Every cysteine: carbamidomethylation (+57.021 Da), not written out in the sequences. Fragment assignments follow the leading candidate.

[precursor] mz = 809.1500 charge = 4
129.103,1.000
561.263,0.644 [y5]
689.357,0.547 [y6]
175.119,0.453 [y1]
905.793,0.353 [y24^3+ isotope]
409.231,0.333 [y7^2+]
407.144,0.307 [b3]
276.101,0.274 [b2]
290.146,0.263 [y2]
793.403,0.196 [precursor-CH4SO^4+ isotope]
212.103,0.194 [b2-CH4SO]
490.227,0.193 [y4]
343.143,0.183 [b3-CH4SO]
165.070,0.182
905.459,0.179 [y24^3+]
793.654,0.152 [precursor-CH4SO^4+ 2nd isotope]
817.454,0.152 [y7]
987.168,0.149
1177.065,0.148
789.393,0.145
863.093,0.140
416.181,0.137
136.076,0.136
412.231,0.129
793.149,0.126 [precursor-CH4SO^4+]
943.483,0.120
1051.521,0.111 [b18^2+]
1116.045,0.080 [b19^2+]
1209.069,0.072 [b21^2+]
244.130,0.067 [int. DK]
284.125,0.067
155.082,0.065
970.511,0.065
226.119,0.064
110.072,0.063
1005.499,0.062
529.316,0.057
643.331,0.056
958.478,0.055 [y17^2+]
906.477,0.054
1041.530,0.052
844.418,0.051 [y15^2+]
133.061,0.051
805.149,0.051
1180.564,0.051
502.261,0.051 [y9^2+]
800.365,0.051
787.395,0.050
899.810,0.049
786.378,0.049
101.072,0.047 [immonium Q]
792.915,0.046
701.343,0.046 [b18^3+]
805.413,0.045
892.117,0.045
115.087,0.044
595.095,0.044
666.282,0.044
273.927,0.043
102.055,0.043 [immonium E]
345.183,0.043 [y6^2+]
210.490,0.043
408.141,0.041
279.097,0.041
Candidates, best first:
#1 M(+15.99)QMLKLDKENALDRAEQAEADKKAAEDR (prob. 0.90)
Calculated monoisotopic mass: 3232.5816 Da; Precursor error: -3.3 ppm; Share of listed intensity explained: 59%; Bond coverage: 13 of 27; Taxon: Homo sapiens; Observed mass: 3232.571 Da

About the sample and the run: The sample derives from Homo sapiens. Sample conditions: material: primary fibroblasts; treatment: untreated control; extract: nuclear protein fraction; method: LC-MS/MS Q Exactive, data-dependent, label-free. Proteolysis: trypsin. Acquired with HCD fragmentation.